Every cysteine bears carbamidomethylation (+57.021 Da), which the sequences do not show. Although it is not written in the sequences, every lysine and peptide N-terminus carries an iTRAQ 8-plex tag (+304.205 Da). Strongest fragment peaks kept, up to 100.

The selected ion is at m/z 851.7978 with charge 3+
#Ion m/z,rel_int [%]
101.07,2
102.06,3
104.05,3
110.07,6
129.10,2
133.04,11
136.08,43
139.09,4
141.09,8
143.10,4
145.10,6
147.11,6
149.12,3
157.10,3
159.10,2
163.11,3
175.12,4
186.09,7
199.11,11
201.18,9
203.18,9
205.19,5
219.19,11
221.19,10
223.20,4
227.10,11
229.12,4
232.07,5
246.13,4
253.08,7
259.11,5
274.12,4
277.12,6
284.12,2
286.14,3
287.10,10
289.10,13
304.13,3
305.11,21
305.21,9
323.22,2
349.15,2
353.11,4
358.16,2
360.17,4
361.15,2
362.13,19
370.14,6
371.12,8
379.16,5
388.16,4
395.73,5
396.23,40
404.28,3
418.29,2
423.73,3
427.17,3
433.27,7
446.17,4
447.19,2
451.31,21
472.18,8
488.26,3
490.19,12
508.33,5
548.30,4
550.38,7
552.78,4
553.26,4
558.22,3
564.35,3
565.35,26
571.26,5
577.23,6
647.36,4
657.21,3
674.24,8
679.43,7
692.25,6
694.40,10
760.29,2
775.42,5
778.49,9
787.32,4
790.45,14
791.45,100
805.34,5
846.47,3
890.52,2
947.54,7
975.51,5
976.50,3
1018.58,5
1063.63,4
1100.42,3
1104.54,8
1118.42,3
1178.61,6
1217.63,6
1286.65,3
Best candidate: QN[+0.9840]VQAEELCIGDIVEVK - very likely
Mods: deamidation on N2; Chemical formula: C96[13C]14H185N27[15N]2O37S; Theoretical neutral mass: 2552.3617 Da; Mass error: +3.9 ppm; Backbone bonds with an ion: 13 of 16; Residues the ladder does not order: C9-I10, G11-I13
Fragment annotation: Q immonium at 101.07; E immonium at 102.06; C(cam) immonium at 133.04; b1+ at 433.27; y1+ at 451.31; b2+ at 548.30; y2+ at 550.38; b3+ at 647.36; y3+ at 679.43; b4+ at 775.42; y4+ at 778.49; b5+ at 846.47; b6+ at 975.51; y7+ at 1063.63; b7+ at 1104.54; b8+ at 1217.63

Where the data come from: The specimen is from Penaeus vannamei. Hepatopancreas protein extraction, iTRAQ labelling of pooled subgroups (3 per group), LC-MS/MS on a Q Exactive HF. Digested with trypsin. The instrument used was Q Exactive HF.